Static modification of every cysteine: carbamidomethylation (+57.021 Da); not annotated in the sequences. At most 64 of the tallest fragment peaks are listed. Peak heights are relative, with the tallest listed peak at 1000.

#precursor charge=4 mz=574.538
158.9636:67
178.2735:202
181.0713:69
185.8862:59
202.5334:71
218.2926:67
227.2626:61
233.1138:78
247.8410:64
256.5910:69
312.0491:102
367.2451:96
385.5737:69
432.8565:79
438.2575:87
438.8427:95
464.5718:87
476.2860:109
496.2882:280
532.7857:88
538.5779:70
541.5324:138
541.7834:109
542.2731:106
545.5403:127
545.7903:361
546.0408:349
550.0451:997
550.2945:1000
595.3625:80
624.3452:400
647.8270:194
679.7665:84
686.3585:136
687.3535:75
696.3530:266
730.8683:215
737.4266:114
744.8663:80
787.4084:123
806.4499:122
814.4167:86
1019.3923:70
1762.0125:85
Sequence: RPLEQLS[Phospho]PTELHQGDRPNK
Est. probability: 99%
Modifications: phosphorylation on S7
Molecular formula: C94H156N31O34P
Theoretical neutral mass: 2294.1169 Da
Share of listed intensity explained: 59%
Bond coverage: 9 of 18
Observed mass: 2294.123 Da
Peak labels:
  550.2945 p-H3PO4(4+) iso1
  550.0451 p-H3PO4(4+)
  624.3452 b5
  496.2882 b4
  696.3530 y12(2+)
  730.8683 y13-H3PO4(2+)
  647.8270 y11(2+)
  686.3585 y6
  787.4084 y14-H3PO4(2+)
  806.4499 b7-H3PO4
  737.4266 b6
  367.2451 b3
  532.7857 y9(2+)
  464.5718 y12(3+)
  814.4167 y7
  687.3535 y12-H2O(2+)

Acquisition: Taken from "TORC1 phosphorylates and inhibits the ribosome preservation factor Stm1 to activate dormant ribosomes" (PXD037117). Species in the dataset: Saccharomyces cerevisiae and Homo sapiens. Sample details: extract: phosphopeptides (Fe(III)-IMAC enrichment). Instrument for these spectra: Orbitrap Fusion Lumos.